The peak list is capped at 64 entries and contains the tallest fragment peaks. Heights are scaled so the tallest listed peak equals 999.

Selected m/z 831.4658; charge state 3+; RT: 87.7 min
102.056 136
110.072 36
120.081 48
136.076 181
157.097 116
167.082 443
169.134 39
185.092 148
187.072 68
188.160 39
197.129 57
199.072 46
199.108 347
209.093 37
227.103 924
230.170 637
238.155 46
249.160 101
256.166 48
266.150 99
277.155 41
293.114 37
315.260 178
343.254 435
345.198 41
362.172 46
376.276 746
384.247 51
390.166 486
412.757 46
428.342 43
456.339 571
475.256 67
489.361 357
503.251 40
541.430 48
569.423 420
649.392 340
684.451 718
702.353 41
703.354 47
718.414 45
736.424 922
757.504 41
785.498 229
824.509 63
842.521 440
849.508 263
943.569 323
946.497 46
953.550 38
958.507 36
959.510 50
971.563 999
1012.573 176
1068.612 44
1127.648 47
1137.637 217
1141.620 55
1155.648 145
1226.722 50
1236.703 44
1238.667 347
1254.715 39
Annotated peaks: 102.056 (E immonium); 136.076 (Y immonium); 157.097 (int PS-CO); 167.082 (int PS-H2O); 169.134 (int VP-CO); 185.092 (int PS); 187.072 (int GE); 197.129 (int VP); 199.108 (int EP-CO); 209.093 (int EP-H2O); 227.103 (int EP); 230.170 (tag ion); 249.160 (int YI-CO); 277.155 (int YI); 293.114 (int EY); 315.260 (a1+); 343.254 (b1+); 376.276 (y1+); 390.166 (int PEY); 428.342 (a2+); 456.339 (b2+); 489.361 (y2+); 503.251 (int PEYI); 541.430 (a3+); 569.423 (b3+); 649.392 (y3+); 684.451 (b4+); 718.414 (y4-H2O+); 736.424 (y4+); 757.504 (a5+); 785.498 (b5+); 824.509 (b6-H2O+); 842.521 (b6+); 849.508 (y5+); 943.569 (a7+); 953.550 (b7-H2O+); 971.563 (b7+); 1012.573 (y6+); 1068.612 (b8+); 1127.648 (a9+); 1137.637 (b9-H2O+); 1141.620 (y7+); 1155.648 (b9+); 1226.722 (a10+); 1236.703 (b10-H2O+); 1238.667 (y8+); 1254.715 (b10+)
Peptide: (tmt)-ILIDTGEPSVPEYISC(cam)LK(tmt)
How sure: 99%
Other possibilities: none
Mods: a TMT 6/10/11-plex tag on the N-terminus, carbamidomethylation on C16 and a TMT 6/10/11-plex tag on K18 | Share of listed intensity explained: 94% | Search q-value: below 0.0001 | Measured neutral mass: 2491.376 Da

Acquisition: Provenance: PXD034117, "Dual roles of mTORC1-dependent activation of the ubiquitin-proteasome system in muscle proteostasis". This one is from Mus musculus. The sample: material: skeletal muscle. Enzyme used for proteolysis: trypsin. For these measurements the instrument was Q Exactive HF.